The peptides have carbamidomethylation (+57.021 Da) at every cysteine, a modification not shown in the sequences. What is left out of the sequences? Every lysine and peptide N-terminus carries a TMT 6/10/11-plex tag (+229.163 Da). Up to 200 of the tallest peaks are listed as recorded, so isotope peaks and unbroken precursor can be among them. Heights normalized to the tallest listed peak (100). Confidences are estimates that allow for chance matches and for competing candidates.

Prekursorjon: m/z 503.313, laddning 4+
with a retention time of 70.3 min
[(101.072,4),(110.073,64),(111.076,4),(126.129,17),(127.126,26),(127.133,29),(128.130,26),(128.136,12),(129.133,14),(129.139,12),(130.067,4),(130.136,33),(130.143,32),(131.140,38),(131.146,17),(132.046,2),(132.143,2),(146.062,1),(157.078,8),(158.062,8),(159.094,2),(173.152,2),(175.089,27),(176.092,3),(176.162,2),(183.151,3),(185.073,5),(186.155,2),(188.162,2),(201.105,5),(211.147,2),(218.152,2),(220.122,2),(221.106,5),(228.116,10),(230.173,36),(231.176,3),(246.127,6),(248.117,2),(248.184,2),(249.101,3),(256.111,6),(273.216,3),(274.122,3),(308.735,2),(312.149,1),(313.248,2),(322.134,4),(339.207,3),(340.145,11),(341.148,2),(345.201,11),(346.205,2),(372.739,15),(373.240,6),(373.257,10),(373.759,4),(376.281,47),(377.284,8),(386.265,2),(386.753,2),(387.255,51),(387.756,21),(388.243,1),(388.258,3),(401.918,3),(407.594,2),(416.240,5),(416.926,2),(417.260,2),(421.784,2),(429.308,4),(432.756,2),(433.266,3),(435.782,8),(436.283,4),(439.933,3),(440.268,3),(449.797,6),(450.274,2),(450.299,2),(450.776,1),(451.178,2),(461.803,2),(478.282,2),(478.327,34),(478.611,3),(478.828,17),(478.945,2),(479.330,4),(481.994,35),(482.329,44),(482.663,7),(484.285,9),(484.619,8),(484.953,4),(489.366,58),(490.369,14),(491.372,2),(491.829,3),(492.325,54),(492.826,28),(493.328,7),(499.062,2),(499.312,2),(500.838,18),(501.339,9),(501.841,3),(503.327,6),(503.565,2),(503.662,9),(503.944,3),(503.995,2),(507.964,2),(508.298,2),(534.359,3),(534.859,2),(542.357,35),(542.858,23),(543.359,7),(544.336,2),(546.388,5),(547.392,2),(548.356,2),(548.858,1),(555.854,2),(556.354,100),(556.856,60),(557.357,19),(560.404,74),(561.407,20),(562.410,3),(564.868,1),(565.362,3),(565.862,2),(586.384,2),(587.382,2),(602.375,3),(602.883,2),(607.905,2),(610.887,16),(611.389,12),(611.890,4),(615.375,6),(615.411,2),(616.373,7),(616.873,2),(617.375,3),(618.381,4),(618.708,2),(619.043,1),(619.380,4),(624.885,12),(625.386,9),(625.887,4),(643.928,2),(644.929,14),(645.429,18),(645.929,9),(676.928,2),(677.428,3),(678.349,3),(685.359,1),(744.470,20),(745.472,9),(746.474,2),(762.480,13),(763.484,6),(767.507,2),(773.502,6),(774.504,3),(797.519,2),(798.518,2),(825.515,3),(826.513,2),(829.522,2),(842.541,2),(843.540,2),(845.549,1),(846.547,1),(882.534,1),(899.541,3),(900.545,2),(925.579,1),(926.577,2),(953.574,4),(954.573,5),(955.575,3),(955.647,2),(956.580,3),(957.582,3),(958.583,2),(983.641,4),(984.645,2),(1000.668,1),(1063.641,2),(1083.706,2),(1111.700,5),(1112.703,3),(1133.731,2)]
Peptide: DAKPLQHW(ox)ALK
Chance of being right: 0.90
Modified residues: oxidation on W8
Elemental formula: C85[13C]12H155N20[15N]3O22
Bond coverage: 10 of 10
Neutral mass: 2009.223 Da
Assigned peaks: 376.281 y1, 489.366 y2, 560.404 y3, 762.480 y4, 899.541 y5, 450.274 y5++, 619.380 y8++, 345.201 b1, 416.240 b2, 773.502 b3, 387.255 b3++, 435.782 b4++, 983.641 b5, 492.325 b5++, 1111.700 b6, 556.354 b6++, 624.885 b7++, 416.926 b7+++, 484.285 b8+++, 507.964 b9+++, 744.470 y4-H2O, 616.373 b7-NH3++, 388.243 a2, 955.647 a5, 1083.706 a6, 499.062 precursor-NH3++++, 183.151 internal PL-CO, 211.147 internal PL, 246.127 internal W(ox)A-CO, 274.122 internal W(ox)A, 312.149 internal HW(ox)-CO, 339.207 internal PLQ, 340.145 internal HW(ox), 429.308 internal AK, 678.349 internal PLQHW(ox), 101.072 Q immonium, 110.073 H immonium, 159.094 W immonium, 230.173 whole tag, 126.129 tag reporter, 127.126 tag reporter, 127.133 tag reporter, 128.130 tag reporter, 128.136 tag reporter, 129.133 tag reporter, 129.139 tag reporter, 130.136 tag reporter, 130.143 tag reporter, 131.140 tag reporter, 131.146 tag reporter, 111.076 H immonium M+1, 132.143 tag reporter M+1, 231.176 whole tag M+1, 341.148 internal HW(ox) M+1, 346.205 b1 M+1, 377.284 y1 M+1, 387.756 b3++ M+1, 388.258 b3++ M+2, 417.260 b7+++ M+1, 436.283 b4++ M+1, 450.776 y5++ M+1, 484.619 b8+++ M+1, 484.953 b8+++ M+2, 490.369 y2 M+1, 491.372 y2 M+2, 492.826 b5++ M+1, 493.328 b5++ M+2, 499.312 precursor-NH3++++ M+1, 508.298 b9+++ M+1, 556.856 b6++ M+1, 557.357 b6++ M+2, 561.407 y3 M+1, 562.410 y3 M+2, 616.873 b7-NH3++ M+1, 617.375 b7-NH3++ M+2, 625.386 b7++ M+1, 625.887 b7++ M+2, 745.472 y4-H2O M+1, 746.474 y4-H2O M+2, 763.484 y4 M+1, 774.504 b3 M+1, 900.545 y5 M+1, 984.645 b5 M+1, 1112.703 b6 M+1

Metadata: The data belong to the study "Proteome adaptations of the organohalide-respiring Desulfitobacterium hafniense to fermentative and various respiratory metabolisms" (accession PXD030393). Source species: Desulfitobacterium hafniense DCB-2. Recorded for this sample: strain: DCB-2; material: cells; extract: OFF-Gel peptide fraction; fraction: 11. The protein sample was treated with trypsin for digestion. Instrument: Orbitrap Fusion Lumos, HCD.